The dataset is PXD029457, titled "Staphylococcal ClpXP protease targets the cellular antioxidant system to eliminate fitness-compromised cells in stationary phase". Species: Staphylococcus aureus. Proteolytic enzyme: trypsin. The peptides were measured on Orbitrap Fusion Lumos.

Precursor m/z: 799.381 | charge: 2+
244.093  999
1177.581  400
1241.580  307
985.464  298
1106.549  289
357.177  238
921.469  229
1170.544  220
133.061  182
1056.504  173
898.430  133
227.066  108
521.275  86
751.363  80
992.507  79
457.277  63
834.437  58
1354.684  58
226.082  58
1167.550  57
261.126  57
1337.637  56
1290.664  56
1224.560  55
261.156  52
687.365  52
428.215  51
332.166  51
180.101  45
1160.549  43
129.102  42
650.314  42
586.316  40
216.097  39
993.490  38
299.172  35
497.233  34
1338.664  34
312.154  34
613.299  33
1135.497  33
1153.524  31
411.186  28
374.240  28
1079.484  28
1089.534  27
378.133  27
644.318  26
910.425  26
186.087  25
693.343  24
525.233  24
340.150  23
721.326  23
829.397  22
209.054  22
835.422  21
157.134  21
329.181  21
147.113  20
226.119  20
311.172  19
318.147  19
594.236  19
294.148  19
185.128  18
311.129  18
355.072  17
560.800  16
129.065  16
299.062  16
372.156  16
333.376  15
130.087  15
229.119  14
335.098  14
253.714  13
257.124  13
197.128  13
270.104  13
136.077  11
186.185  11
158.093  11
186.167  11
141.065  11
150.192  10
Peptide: DQIANASFTEM(ox)LNK (secure)
Theoretical neutral mass: 1596.7454 Da
Bond coverage: 12 of 13
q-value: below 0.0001
Protein: Foldase protein PrsA (prsA, P60747)
Residues: 53-66
Order not fixed by the main ion series: D1-Q2
Peak identities:
mz,ion
147.113,y_1
261.156,y_2
374.240,y_3
521.275,y_4
650.314,y_5
751.363,y_6
898.430,y_7
985.464,y_8
1056.504,y_9
1170.544,y_10
1241.580,y_11
244.093,b_2
357.177,b_3
428.215,b_4
613.299,b_6
129.102,y_1-18
130.087,y_1-17
457.277,y_4-64
586.316,y_5-64
687.365,y_6-64
834.437,y_7-64
921.469,y_8-64
992.507,y_9-64
1106.549,y_10-64
1153.524,y_10-17
1177.581,y_11-64
1224.560,y_11-17
1290.664,y_12-64
1337.637,y_12-17
226.082,b_2-18
227.066,b_2-17
340.150,b_3-17
411.186,b_4-17
525.233,b_5-17
216.097,a_2
329.181,a_3
157.134,int(IA-28)
158.093,int(AN-28)
185.128,int(IA)
186.087,int(AN)
257.124,int(ANA)
261.126,int(M(ox)L)
299.172,int(IAN)
378.133,int(TEM(ox))